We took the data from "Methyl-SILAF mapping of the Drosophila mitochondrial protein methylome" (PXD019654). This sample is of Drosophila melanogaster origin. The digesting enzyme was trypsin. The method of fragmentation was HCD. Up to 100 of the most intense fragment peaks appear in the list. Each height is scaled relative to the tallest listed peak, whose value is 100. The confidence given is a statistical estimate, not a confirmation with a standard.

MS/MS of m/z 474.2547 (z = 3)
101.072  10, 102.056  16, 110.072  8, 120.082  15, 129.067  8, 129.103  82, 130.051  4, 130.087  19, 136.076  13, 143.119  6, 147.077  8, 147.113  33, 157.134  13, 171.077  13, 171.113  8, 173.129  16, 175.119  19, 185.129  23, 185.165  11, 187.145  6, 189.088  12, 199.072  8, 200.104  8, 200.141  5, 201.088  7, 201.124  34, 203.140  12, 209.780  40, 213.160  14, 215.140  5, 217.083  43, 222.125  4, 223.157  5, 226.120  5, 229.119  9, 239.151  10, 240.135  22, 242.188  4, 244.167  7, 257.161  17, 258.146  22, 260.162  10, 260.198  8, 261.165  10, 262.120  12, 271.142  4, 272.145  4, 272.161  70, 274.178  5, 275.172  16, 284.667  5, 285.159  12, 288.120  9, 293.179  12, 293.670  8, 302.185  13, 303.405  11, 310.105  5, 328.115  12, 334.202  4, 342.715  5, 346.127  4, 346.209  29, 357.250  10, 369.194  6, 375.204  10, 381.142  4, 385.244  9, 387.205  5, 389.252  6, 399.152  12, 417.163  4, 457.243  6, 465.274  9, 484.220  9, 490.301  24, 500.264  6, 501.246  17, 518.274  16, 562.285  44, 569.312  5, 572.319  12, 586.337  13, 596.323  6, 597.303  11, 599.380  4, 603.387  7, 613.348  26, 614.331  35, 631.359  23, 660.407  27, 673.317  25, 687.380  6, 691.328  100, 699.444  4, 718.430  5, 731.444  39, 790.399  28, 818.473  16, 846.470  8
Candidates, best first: {"QKFNIVESEAQK": "99%"}
Modifications: none; Cleavages seen: 8 of 11
Peak annotations: y1 = 147.113, y2 = 275.172, y3 = 346.209, y5 = 562.285, y6 = 691.328, y7 = 790.399, b2 = 257.161, b4 = 518.274, b5 = 631.359, y1-H2O = 129.103, y1-NH3 = 130.087, y2-NH3 = 258.146, y4-H2O = 457.243, y6-H2O = 673.317, b2-H2O = 239.151, b2-NH3 = 240.135, b3-NH3 = 387.205, b4-H2O = 500.264, b4-NH3 = 501.246, b5-H2O = 613.348, b5-NH3 = 614.331, a1 = 101.072, ESE-H2O internal = 328.115, ESE internal = 346.127, FNI internal = 375.204, ESEA internal = 417.163, immonium E = 102.056, immonium F = 120.082
Likely interfering peptide: TDAGLTITR, charge 2, m/z 474.26; its peaks: y1 = 175.119, b2 = 217.083, b3 = 288.120, y3 = 389.252, y4 = 490.301, y5 = 603.387, y6 = 660.407, y7 = 731.444, y8 = 846.470